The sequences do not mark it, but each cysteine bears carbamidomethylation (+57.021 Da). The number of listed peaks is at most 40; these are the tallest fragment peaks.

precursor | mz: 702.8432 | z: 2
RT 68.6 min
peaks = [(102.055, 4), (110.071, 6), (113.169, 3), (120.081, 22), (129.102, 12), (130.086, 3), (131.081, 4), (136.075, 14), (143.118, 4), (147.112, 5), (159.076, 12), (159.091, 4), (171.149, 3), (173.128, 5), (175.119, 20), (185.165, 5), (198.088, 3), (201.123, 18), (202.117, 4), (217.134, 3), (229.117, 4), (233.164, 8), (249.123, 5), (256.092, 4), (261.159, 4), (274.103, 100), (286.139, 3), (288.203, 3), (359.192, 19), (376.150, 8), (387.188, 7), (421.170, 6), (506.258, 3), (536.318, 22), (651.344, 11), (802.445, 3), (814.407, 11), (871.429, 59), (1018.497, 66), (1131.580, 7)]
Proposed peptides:
1. TGDIFGYDTFLR (confidence 99%)
Elemental formula: C65H93N15O20; Error: -0.2 ppm
What each peak is: immonium F (120.081); a2 (131.081); immonium Y (136.075); b2 (159.076); y1 (175.119); internal DI-CO (201.123); internal DI (229.117); internal IF-CO (233.164); internal TF (249.123); b3-H2O (256.092); internal IF (261.159); b3 (274.103); internal GDI (286.139); y2 (288.203); a4 (359.192); b4 (387.188); y4 (536.318); y5 (651.344); y6 (814.407); y7 (871.429); y8 (1018.497); y9 (1131.580)

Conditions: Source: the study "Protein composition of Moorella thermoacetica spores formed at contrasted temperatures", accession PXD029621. Species sampled: Moorella thermoacetica ATCC 39073. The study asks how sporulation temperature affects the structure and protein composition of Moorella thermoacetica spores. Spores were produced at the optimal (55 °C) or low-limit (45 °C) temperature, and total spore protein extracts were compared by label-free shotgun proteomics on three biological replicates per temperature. Recorded for this sample: strain: ATCC 39073; material: spores; treatment: sporulation at 55 °C; medium: meat liver agar; extract: total spore protein extract. The peptides come from proteins digested with trypsin. The instrument was Exactive Plus, and the fragmentation method was HCD.